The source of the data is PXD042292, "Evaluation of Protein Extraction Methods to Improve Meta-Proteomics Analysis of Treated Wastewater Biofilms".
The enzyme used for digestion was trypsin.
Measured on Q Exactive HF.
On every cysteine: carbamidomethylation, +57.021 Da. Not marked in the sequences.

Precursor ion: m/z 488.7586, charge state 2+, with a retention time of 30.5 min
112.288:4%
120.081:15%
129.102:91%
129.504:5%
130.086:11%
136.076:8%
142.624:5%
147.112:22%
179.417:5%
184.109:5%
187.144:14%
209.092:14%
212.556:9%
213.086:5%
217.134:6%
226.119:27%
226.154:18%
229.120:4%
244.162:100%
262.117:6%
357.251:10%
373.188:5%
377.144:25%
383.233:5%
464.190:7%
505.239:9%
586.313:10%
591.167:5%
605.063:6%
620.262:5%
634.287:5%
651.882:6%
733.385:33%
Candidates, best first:
1. DKFNDIPK [99%]
Modifications: none
Chemical formula: C44H69N11O14
Monoisotopic mass: 975.5025 Da
Mass error: +0.1 ppm
Intensity explained: 77%
Peak identities: 120.081: imm. F; 129.102: y1-H2O; 130.086: y1-NH3; 147.112: y1; 226.119: b2-H2O; 226.154: y2-H2O; 244.162: y2; 262.117: int FN; 357.251: y3; 373.188: b3-H2O; 377.144: int FND; 505.239: b4; 586.313: y5; 620.262: b5; 733.385: y6